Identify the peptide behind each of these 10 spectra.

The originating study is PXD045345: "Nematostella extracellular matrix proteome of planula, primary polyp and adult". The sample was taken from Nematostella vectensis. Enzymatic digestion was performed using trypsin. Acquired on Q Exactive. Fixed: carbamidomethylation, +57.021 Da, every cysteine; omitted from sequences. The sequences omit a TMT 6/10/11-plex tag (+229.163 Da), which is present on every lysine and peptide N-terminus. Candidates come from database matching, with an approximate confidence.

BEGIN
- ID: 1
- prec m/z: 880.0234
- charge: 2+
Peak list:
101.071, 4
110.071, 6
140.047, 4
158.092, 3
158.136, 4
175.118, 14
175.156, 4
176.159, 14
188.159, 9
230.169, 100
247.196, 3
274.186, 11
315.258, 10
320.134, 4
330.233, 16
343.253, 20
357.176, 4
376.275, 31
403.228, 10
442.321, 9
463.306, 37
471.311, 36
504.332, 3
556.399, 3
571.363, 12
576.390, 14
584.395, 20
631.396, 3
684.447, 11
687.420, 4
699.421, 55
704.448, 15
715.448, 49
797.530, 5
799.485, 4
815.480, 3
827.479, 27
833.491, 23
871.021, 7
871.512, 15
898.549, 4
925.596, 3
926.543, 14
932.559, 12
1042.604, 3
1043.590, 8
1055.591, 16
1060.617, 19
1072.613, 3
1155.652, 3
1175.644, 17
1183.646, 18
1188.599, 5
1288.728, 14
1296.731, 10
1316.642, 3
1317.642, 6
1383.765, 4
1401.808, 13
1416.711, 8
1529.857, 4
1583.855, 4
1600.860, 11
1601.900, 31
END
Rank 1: QLLDQVEQISK
Match confidence: confident, 99%
Modifications: only the fixed ones
Molecular formula: C72[13C]8H137N17[15N]2O24
Calculated monoisotopic mass: 1758.0293 Da
Explained intensity: 67%
Bond coverage: 10 of 10
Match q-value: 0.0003
Ions assigned:
- 101.071: immonium Q
- 230.169: tag ion
- 330.233: a1
- 357.176: internal-LDQ
- 376.275: y1
- 463.306: y2
- 471.311: b2
- 556.399: a3
- 576.390: y3
- 584.395: b3
- 687.420: y4-NH3
- 699.421: b4
- 704.448: y4
- 799.485: a5
- 815.480: y5-H2O
- 827.479: b5
- 833.491: y5
- 871.021: parent-H2O^2+
- 871.512: parent-NH3^2+
- 898.549: a6
- 926.543: b6
- 932.559: y6
- 1042.604: y7-H2O
- 1043.590: y7-NH3
- 1055.591: b7
- 1060.617: y7
- 1155.652: a8
- 1175.644: y8
- 1183.646: b8
- 1288.728: y9
- 1296.731: b9
- 1383.765: b10
- 1401.808: y10

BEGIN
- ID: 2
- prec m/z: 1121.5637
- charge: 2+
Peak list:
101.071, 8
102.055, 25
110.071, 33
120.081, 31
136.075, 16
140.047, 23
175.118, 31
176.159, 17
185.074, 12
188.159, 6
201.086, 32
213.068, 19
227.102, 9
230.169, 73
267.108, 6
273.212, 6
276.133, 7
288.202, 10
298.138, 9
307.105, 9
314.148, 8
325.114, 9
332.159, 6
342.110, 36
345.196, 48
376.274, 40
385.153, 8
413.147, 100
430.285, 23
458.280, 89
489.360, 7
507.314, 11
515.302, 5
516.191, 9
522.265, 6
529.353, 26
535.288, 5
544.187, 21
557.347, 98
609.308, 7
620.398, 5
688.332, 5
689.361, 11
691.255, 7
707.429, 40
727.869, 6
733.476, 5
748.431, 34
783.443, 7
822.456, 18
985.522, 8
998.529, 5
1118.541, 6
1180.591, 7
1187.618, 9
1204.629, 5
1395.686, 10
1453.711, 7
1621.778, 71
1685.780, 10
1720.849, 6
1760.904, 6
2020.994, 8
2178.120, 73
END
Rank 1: DLVPESQAYM[+15.9949]DLLAFER
Match confidence: confident, 99%
Modifications: oxidation on M10
Molecular formula: C97[13C]4H157N22[15N]O32S
Calculated monoisotopic mass: 2241.1190 Da
Explained intensity: 48%
Bond coverage: 8 of 16
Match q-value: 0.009
Ions assigned:
- 101.071: immonium Q
- 102.055: immonium E
- 120.081: immonium F
- 136.075: immonium Y
- 175.118: y1
- 230.169: tag ion
- 345.196: b1
- 430.285: a2
- 458.280: b2
- 522.265: y4
- 529.353: a3
- 557.347: b3
- 748.431: y6
- 783.443: b5
- 998.529: b7
- 1180.591: y10-CH4SO
- 1395.686: y12-CH4SO
- 1621.778: y14-CH4SO
- 1685.780: y14
- 1720.849: b13

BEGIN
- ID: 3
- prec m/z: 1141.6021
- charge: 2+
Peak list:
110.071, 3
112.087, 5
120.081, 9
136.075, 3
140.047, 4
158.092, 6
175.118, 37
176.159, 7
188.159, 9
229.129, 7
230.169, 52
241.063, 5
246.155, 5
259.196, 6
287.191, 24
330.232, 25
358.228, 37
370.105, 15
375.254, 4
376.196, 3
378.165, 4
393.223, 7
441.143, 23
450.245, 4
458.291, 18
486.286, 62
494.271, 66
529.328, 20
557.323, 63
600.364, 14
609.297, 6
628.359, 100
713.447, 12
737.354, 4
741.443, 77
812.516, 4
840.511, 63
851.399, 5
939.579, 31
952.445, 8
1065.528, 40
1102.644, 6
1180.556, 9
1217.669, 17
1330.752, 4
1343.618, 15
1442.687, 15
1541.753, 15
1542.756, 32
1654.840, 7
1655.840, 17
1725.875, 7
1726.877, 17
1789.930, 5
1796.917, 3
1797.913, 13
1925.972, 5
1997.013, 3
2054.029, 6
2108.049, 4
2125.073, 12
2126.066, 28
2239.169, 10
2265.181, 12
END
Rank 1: GAQAAIVVYDITNQDTFAR
Match confidence: confident, 99%
Modifications: only the fixed ones
Molecular formula: C98[13C]4H161N26[15N]O32
Calculated monoisotopic mass: 2281.1906 Da
Explained intensity: 79%
Bond coverage: 18 of 18
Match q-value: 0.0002
Ions assigned:
- 112.087: immonium R-NH3
- 120.081: immonium F
- 136.075: immonium Y
- 158.092: y1-NH3
- 175.118: y1
- 229.129: y2-NH3
- 230.169: tag ion
- 246.155: y2
- 259.196: a1
- 287.191: b1
- 330.232: a2
- 358.228: b2
- 376.196: y3-NH3
- 378.165: internal-VYD
- 393.223: y3
- 458.291: a3
- 486.286: b3
- 494.271: y4
- 529.328: a4
- 557.323: b4
- 600.364: a5
- 609.297: y5
- 628.359: b5
- 713.447: a6
- 737.354: y6
- 741.443: b6
- 812.516: a7
- 840.511: b7
- 851.399: y7
- 939.579: b8
- 952.445: y8
- 1065.528: y9
- 1102.644: b9
- 1180.556: y10
- 1217.669: b10
- 1330.752: b11
- 1343.618: y11
- 1442.687: y12
- 1541.753: y13
- 1654.840: y14
- 1725.875: y15
- 1796.917: y16

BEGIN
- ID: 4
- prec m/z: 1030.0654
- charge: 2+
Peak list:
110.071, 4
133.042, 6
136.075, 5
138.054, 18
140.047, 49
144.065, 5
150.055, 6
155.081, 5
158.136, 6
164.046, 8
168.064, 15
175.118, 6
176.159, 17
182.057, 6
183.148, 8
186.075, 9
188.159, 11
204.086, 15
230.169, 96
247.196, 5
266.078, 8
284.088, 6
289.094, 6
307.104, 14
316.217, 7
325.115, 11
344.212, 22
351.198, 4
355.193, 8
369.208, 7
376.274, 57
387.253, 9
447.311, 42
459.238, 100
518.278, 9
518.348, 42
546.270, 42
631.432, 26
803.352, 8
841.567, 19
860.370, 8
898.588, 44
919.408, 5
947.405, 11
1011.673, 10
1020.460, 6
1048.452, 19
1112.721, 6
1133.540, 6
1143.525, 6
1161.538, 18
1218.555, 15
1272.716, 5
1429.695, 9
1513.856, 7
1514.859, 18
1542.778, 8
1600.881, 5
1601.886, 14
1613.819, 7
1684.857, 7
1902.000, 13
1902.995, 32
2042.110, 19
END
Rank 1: NDSPCGSTIGPILAAK
Match confidence: confident, 99%
Modifications: only the fixed ones
Molecular formula: C83[13C]8H153N21[15N]2O28S
Calculated monoisotopic mass: 2058.1185 Da
Explained intensity: 62%
Bond coverage: 13 of 15
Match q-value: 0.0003
Ions assigned:
- 133.042: immonium C(cam)
- 155.081: internal-GP
- 230.169: tag ion
- 316.217: a1
- 344.212: b1
- 376.274: y1
- 447.311: y2
- 459.238: b2
- 518.278: a3
- 518.348: y3
- 546.270: b3
- 631.432: y4
- 803.352: b5
- 841.567: y6
- 860.370: b6
- 898.588: y7
- 919.408: a7
- 947.405: b7
- 1011.673: y8
- 1020.460: a8
- 1048.452: b8
- 1112.721: y9
- 1133.540: a9
- 1143.525: b9-H2O
- 1161.538: b9
- 1218.555: b10
- 1513.856: y13
- 1600.881: y14

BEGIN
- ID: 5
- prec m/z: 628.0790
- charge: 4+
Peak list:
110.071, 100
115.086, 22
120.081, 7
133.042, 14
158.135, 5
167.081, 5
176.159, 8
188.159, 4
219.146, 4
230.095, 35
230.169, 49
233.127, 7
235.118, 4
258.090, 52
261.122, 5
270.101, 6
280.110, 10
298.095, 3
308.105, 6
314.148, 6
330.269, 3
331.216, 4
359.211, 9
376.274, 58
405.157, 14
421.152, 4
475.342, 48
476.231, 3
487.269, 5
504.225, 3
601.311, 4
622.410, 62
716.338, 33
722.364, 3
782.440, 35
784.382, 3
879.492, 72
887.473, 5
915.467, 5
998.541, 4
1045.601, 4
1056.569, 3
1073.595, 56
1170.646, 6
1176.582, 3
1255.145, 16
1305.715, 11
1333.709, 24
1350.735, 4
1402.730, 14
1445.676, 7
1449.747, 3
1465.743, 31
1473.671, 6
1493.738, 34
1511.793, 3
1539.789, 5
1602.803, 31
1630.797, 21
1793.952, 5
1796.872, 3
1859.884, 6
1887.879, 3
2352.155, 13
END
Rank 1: EQNDKPYCHPCFVK
Match confidence: confident, 99%
Modifications: only the fixed ones
Molecular formula: C103[13C]12H176N25[15N]3O30S2
Calculated monoisotopic mass: 2508.2862 Da
Explained intensity: 87%
Bond coverage: 13 of 13
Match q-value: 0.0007
Ions assigned:
- 110.071: immonium H
- 120.081: immonium F
- 133.042: immonium C(cam)
- 230.095: internal-PC-CO
- 230.169: tag ion
- 233.127: internal-PY-CO
- 235.118: internal-HP
- 258.090: internal-PC
- 261.122: internal-PY
- 270.101: internal-CH-CO
- 280.110: internal-CF-CO
- 298.095: internal-CH
- 308.105: internal-CF
- 331.216: a1
- 359.211: b1
- 376.274: y1
- 405.157: internal-PCF
- 421.152: internal-PYC
- 475.342: y2
- 487.269: b2
- 504.225: internal-PCFV
- 601.311: b3
- 622.410: y3
- 716.338: b4
- 782.440: y4
- 879.492: y5
- 1045.601: a5
- 1056.569: b5-NH3
- 1073.595: b5
- 1170.646: b6
- 1176.582: y7
- 1255.145: parent^2+
- 1305.715: a7
- 1333.709: b7
- 1465.743: a8
- 1493.738: b8
- 1602.803: a9
- 1630.797: b9
- 1793.952: y10
- 1859.884: a11
- 1887.879: b11

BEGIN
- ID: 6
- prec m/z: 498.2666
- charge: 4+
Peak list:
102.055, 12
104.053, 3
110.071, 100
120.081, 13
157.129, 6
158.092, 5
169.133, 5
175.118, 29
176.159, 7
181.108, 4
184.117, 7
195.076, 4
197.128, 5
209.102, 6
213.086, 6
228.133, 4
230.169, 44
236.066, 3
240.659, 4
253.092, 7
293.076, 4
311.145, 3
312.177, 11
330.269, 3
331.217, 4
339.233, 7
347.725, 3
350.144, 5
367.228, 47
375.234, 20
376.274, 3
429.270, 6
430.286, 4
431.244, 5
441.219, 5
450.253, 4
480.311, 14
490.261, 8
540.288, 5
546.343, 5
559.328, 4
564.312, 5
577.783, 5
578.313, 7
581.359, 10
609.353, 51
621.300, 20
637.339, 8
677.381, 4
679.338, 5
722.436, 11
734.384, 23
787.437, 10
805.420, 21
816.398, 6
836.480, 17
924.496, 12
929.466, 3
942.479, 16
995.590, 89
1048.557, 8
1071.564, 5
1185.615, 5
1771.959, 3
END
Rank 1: HLEINPDHAIMDSLR
Match confidence: confident, 99%
Modifications: only the fixed ones
Molecular formula: C83[13C]4H141N24[15N]O26S
Calculated monoisotopic mass: 1989.0305 Da
Explained intensity: 66%
Bond coverage: 12 of 14
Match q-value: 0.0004
Ions assigned:
- 102.055: immonium E
- 104.053: immonium M
- 110.071: immonium H
- 158.092: y1-NH3
- 175.118: y1
- 181.108: internal-HA-CO
- 184.117: b1^2+
- 209.102: internal-HA
- 213.086: internal-PD
- 228.133: internal-IN
- 230.169: tag ion
- 240.659: b2^2+
- 253.092: internal-DH
- 339.233: a1
- 350.144: internal-PDH
- 367.228: b1
- 375.234: y3
- 480.311: b2
- 490.261: y4
- 577.783: y10^2+
- 581.359: a3
- 609.353: b3
- 621.300: y5
- 722.436: b4
- 734.384: y6
- 805.420: y7
- 836.480: b5
- 942.479: y8
- 1048.557: b7
- 1185.615: b8

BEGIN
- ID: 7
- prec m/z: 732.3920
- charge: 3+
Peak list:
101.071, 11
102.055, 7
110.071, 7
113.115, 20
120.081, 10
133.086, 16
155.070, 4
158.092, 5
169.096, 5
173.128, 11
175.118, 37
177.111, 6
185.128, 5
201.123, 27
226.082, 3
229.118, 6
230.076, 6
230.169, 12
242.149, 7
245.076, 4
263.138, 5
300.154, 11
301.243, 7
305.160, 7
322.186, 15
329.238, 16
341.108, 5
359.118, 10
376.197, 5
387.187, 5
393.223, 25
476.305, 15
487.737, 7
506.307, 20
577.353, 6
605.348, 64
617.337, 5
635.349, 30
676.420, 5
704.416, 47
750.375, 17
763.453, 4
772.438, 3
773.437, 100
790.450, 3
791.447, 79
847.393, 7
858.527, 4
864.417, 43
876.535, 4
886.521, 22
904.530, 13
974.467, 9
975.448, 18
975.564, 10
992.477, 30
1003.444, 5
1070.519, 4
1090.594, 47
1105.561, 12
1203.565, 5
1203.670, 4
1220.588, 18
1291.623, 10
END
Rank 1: VFEVSLADLQNDEIAFR
Match confidence: confident, 99%
Modifications: only the fixed ones
Molecular formula: C96[13C]4H156N23[15N]O31
Calculated monoisotopic mass: 2194.1473 Da
Explained intensity: 91%
Bond coverage: 16 of 16
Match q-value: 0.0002
Ions assigned:
- 101.071: immonium Q
- 102.055: immonium E
- 120.081: immonium F
- 158.092: y1-NH3
- 173.128: internal-SL-CO
- 175.118: y1
- 185.128: internal-LA
- 201.123: internal-SL
- 229.118: internal-EV
- 230.076: internal-ND
- 230.169: tag ion
- 242.149: internal-LQ
- 245.076: internal-DE
- 300.154: internal-LAD
- 301.243: a1
- 305.160: y2-NH3
- 322.186: y2
- 329.238: b1
- 341.108: internal-NDE-H2O
- 359.118: internal-NDE
- 376.197: y3-NH3
- 387.187: internal-SLAD
- 393.223: y3
- 476.305: b2
- 487.737: y8-H2O^2+
- 506.307: y4
- 577.353: a3
- 605.348: b3
- 617.337: y5-H2O
- 635.349: y5
- 676.420: a4
- 704.416: b4
- 750.375: y6
- 763.453: a5
- 773.437: b5-H2O
- 791.447: b5
- 847.393: y7-NH3
- 864.417: y7
- 876.535: a6
- 886.521: b6-H2O
- 904.530: b6
- 974.467: y8-H2O
- 975.448: y8-NH3
- 975.564: b7
- 992.477: y8
- 1090.594: b8
- 1105.561: y9
- 1203.565: y10-NH3
- 1203.670: b9
- 1220.588: y10
- 1291.623: y11

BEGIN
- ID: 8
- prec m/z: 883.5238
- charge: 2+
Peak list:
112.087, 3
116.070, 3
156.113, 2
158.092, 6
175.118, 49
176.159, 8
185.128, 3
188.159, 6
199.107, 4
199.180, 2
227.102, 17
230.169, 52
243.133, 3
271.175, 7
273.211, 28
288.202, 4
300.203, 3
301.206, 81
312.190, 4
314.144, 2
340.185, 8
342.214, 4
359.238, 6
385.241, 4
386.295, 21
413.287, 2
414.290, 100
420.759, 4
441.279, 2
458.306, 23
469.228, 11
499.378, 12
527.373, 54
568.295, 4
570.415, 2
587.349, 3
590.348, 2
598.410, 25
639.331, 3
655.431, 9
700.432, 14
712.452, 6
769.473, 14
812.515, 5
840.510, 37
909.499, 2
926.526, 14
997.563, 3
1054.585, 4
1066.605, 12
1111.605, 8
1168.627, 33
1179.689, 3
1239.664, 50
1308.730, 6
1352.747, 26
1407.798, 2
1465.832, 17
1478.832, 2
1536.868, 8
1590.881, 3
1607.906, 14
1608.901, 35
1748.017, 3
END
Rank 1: ALIAGGGAPEIEVALR
Match confidence: confident, 99%
Modifications: only the fixed ones
Molecular formula: C76[13C]4H137N20[15N]O23
Calculated monoisotopic mass: 1765.0301 Da
Explained intensity: 88%
Bond coverage: 14 of 15
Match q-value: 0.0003
Ions assigned:
- 112.087: immonium R-NH3
- 158.092: y1-NH3
- 175.118: y1
- 185.128: internal-IA
- 199.107: internal-PE-CO
- 227.102: internal-PE
- 230.169: tag ion
- 243.133: internal-EI
- 271.175: y2-NH3
- 273.211: a1
- 288.202: y2
- 301.206: b1
- 340.185: internal-PEI
- 342.214: y3-NH3
- 359.238: y3
- 386.295: a2
- 414.290: b2
- 441.279: y4-NH3
- 458.306: y4
- 469.228: internal-PEIE
- 499.378: a3
- 527.373: b3
- 568.295: internal-PEIEV
- 570.415: a4
- 587.349: y5
- 598.410: b4
- 639.331: internal-PEIEVA
- 655.431: b5
- 700.432: y6
- 712.452: b6
- 769.473: b7
- 812.515: a8
- 840.510: b8
- 909.499: y8-NH3
- 926.526: y8
- 997.563: y9
- 1054.585: y10
- 1066.605: b10
- 1111.605: y11
- 1168.627: y12
- 1179.689: b11
- 1239.664: y13
- 1308.730: b12
- 1352.747: y14
- 1407.798: b13
- 1465.832: y15
- 1478.832: b14

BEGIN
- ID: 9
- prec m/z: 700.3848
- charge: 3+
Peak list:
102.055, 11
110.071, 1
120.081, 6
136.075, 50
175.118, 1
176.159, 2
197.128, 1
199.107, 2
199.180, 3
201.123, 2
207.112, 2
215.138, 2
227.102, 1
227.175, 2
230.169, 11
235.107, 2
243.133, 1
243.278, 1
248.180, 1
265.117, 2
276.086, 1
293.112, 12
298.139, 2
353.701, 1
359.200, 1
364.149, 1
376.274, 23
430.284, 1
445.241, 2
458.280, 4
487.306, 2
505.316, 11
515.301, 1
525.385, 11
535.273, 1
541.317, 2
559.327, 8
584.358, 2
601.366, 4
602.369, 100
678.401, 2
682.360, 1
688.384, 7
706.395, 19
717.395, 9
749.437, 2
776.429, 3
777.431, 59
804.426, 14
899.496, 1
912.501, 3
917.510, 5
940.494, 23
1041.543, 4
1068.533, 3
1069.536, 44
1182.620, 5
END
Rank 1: DITFAYEILSDPEK
Match confidence: confident, 99%
Modifications: only the fixed ones
Molecular formula: C91[13C]8H153N17[15N]2O30
Calculated monoisotopic mass: 2098.1240 Da
Explained intensity: 93%
Bond coverage: 12 of 13
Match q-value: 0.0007
Ions assigned:
- 102.055: immonium E
- 120.081: immonium F
- 136.075: immonium Y
- 197.128: internal-IT-H2O
- 199.107: internal-PE-CO
- 199.180: internal-IL-CO
- 201.123: internal-LS
- 207.112: internal-AY-CO
- 215.138: internal-IT
- 227.102: internal-PE
- 227.175: internal-IL
- 230.169: tag ion
- 235.107: internal-AY
- 243.133: internal-EI
- 265.117: internal-YE-CO
- 293.112: internal-YE
- 359.200: y4^2+
- 364.149: internal-AYE
- 376.274: y1
- 430.284: a2
- 458.280: b2
- 487.306: y2-H2O
- 505.316: y2
- 541.317: b3-H2O
- 559.327: b3
- 584.358: y3-H2O
- 602.369: y3
- 678.401: a4
- 688.384: b4-H2O
- 706.395: b4
- 717.395: y4
- 749.437: a5
- 777.431: b5
- 804.426: y5
- 899.496: y6-H2O
- 912.501: a6
- 917.510: y6
- 940.494: b6
- 1041.543: a7
- 1069.536: b7
- 1182.620: b8

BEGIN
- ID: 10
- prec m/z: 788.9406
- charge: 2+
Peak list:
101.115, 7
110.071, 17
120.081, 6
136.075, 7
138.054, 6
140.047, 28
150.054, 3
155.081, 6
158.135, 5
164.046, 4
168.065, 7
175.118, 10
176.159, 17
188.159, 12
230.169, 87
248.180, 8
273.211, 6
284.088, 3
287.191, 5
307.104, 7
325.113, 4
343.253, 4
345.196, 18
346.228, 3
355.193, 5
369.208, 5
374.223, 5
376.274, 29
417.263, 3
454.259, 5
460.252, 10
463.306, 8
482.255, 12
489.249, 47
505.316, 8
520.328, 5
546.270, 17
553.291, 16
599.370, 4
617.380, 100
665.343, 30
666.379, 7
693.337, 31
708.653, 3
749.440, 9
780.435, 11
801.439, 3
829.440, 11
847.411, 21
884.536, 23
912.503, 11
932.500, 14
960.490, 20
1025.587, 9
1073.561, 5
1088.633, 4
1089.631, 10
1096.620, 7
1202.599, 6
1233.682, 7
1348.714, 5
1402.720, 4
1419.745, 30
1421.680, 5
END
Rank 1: GSDGFPGIPGSK
Match confidence: confident, 99%
Modifications: only the fixed ones
Molecular formula: C65[13C]8H115N15[15N]2O21
Calculated monoisotopic mass: 1575.8663 Da
Explained intensity: 55%
Bond coverage: 10 of 11
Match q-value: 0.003
Ions assigned:
- 120.081: immonium F
- 155.081: internal-PG
- 230.169: tag ion
- 287.191: b1
- 346.228: a2
- 374.223: b2
- 376.274: y1
- 463.306: y2
- 489.249: b3
- 520.328: y3
- 546.270: b4
- 599.370: y4-H2O
- 617.380: y4
- 665.343: a5
- 693.337: b5
- 847.411: b7
- 884.536: y7
- 932.500: a8
- 960.490: b8
- 1088.633: y9